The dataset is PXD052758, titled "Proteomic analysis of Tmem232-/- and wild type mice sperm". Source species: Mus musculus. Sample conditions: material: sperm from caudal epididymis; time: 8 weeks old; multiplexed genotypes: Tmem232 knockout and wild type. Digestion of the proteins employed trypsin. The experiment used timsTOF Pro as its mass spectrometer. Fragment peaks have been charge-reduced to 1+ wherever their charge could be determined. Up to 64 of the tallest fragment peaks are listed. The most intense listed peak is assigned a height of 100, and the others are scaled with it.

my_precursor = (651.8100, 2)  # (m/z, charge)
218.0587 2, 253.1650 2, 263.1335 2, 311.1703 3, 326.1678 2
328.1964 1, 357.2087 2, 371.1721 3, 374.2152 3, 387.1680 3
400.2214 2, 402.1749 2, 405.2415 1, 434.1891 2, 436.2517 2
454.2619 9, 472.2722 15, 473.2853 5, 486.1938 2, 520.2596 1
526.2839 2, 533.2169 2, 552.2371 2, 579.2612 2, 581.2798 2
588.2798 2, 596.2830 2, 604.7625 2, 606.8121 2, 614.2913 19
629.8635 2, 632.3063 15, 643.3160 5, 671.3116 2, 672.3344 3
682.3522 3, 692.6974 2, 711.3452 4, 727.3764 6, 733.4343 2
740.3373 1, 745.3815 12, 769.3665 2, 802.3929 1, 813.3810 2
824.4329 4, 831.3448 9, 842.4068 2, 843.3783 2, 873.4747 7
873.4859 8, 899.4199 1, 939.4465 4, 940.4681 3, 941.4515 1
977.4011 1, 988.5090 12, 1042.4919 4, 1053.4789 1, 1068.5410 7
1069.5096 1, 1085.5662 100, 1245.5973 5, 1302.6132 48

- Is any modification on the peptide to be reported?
  Yes, this peptide has carbamidomethylation on C2 and carbamidomethylation on C7.

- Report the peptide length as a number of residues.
  The peptide has 11 residues.

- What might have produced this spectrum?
  GC(cam)PDKLC(cam)PLDK
Conf.: confident

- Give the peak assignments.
  b2 218.0587 | int. PLD 326.1678 | y3-H2O 357.2087 | int. LC(cam)P 371.1721 | y4-H2O 454.2619 | y4 472.2722 | y5-H2O 614.2913 | y5 632.3063 | b6 671.3116 | int. PDKLC(cam)P 711.3452 | y6-H2O 727.3764 | y6 745.3815 | b7 831.3448 | y7 873.4859 | y8 988.5090 | y9-NH3 1068.5410 | y9 1085.5662 | y10 1245.5973 | precursor 1302.6132